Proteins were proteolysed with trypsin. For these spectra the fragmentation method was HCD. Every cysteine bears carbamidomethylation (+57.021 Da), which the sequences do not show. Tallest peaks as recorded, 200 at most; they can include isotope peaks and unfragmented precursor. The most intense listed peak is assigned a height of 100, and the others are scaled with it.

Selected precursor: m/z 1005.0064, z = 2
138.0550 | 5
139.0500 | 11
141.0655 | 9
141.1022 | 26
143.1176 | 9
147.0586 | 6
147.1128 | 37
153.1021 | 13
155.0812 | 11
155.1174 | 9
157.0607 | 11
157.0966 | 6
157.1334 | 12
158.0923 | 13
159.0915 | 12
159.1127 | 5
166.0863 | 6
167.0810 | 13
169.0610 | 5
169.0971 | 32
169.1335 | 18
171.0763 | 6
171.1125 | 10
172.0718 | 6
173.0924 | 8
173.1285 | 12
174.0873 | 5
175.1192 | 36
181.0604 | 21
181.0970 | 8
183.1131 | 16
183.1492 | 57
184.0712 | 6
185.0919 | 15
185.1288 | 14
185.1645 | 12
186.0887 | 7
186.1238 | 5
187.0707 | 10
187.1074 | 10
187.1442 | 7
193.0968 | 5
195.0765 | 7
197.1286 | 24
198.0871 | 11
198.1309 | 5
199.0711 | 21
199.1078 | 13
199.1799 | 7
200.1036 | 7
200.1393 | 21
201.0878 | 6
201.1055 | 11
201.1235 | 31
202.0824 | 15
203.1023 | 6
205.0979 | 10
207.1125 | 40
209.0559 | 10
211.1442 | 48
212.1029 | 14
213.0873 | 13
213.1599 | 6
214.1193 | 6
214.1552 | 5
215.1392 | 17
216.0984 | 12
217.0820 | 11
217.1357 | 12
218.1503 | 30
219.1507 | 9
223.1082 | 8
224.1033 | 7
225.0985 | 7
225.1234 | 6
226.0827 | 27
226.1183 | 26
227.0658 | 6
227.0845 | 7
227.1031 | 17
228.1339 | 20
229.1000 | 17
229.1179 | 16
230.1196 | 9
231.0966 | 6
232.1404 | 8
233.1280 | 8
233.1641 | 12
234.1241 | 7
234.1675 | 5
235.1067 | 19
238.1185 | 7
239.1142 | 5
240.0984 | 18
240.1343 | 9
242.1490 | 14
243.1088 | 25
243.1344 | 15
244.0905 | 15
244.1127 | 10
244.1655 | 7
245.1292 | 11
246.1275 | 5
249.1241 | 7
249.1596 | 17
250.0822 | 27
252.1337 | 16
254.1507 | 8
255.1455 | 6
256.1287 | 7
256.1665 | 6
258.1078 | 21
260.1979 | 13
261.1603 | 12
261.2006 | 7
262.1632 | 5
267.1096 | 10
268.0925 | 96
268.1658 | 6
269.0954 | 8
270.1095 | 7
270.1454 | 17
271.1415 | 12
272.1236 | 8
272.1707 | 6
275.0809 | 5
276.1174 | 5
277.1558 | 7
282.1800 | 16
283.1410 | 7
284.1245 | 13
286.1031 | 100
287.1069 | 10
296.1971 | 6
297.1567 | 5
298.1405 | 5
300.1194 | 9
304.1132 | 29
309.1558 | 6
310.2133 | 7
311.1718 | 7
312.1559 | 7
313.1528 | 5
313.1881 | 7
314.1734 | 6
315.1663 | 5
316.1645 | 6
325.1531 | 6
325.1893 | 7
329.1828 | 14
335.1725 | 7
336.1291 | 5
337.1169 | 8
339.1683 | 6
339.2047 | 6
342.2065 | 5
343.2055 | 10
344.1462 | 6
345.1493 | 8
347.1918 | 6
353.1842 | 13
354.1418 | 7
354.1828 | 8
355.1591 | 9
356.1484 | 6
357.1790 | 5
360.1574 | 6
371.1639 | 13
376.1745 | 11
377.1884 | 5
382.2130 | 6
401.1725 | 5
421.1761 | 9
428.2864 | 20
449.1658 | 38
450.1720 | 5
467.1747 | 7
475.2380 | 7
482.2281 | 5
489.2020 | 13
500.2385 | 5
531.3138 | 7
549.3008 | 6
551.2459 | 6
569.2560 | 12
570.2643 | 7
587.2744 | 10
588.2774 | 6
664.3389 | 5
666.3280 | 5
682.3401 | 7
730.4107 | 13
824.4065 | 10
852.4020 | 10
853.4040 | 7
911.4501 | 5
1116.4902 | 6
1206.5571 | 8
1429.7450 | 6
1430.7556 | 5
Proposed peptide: (ac)-SSSYLPATTESIAQALEAK - 0.90
Formula: C87H141N21O33; Calculated mass: 2008.0001 Da; Precursor mass error: -0.9 ppm; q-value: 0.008; Precursor neutral mass: 2007.998 Da; Order not fixed by the main ion series: S1-S2, P6-I12, A13-Q14, A15-L16
Marked peaks:
147.11	y1 +K
218.15	y2 +A
347.19	y3 +E
531.31	y5 +AL
730.41	y7 +AQ
1429.75	y14
217.08	b2 +(ac)-SS
304.11	b3 +S
467.17	b4 +Y
200.14	y2-H2O
201.12	y2-NH3
329.18	y3-H2O
199.07	b2-H2O
286.10	b3-H2O
449.17	b4-H2O
276.12	a3
287.11	b3-H2O isotope
450.17	b4-H2O isotope
1430.76	y14 isotope